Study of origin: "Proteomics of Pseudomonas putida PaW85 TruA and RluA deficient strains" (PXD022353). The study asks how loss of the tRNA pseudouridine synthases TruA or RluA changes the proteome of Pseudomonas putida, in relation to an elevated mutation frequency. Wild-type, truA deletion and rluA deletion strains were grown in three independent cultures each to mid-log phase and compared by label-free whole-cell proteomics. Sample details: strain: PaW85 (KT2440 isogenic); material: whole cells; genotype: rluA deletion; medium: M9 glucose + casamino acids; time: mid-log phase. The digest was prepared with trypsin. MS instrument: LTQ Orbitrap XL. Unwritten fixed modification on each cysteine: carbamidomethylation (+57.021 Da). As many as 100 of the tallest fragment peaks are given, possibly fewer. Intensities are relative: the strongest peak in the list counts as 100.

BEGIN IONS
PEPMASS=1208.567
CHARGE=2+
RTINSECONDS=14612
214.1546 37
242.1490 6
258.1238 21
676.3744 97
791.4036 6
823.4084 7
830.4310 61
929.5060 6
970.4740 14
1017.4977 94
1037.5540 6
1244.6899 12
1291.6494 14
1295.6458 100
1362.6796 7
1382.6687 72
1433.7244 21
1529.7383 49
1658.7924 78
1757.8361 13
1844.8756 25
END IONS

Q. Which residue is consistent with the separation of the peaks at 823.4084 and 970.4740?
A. Taking the difference yields 147.0656, in agreement with phenylalanine (F), residue mass 147.0684.

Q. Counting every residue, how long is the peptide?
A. Residue count: 21.

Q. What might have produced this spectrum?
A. AWQDASVEFSPEVFFAQAQMK
Confidence: fairly confident, 90%

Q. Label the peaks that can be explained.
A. 258.1238 = b2, 823.4084 = y7, 970.4740 = y8, 1295.6458 = y11, 1382.6687 = y12, 1529.7383 = y13, 1658.7924 = y14, 1757.8361 = y15, 1844.8756 = y16

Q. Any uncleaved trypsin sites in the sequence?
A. There are none.

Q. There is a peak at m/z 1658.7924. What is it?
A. m/z 1658.7924 corresponds to y14, i.e. the last 14 residues (EFSPEVFFAQAQMK), charge 1+.